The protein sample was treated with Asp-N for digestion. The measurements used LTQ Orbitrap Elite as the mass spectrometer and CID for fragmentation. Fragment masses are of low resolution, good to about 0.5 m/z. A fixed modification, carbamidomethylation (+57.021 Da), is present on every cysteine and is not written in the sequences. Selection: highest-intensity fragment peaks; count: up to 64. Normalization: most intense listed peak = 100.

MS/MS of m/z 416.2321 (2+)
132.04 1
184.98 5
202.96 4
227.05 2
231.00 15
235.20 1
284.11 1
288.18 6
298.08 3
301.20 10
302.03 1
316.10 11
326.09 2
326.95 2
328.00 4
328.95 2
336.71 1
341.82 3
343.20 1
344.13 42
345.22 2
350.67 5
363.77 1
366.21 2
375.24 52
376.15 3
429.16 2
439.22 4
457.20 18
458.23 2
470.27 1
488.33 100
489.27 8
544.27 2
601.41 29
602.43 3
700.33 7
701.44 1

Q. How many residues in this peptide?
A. A total of 7 residues.

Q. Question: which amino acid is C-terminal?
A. L/I = leucine or isoleucine.

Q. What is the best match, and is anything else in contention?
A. DDILSRL
Certainty: confident, 99%

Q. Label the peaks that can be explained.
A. [(132.04, "y1"), (288.18, "y2"), (375.24, "y3"), (488.33, "y4"), (601.41, "y5"), (301.20, "y5++"), (231.00, "b2"), (344.13, "b3"), (457.20, "b4"), (544.27, "b5"), (700.33, "b6"), (326.09, "b3-H2O"), (439.22, "b4-H2O"), (202.96, "a2"), (316.10, "a3"), (429.16, "a4"), (376.15, "y3 iso1"), (458.23, "b4 iso1"), (489.27, "y4 iso1"), (602.43, "y5 iso1"), (701.44, "b6 iso1")]

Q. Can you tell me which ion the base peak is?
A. The m/z 488.33 peak is y4, meaning the last 4 residues (LSRL), charge 1+.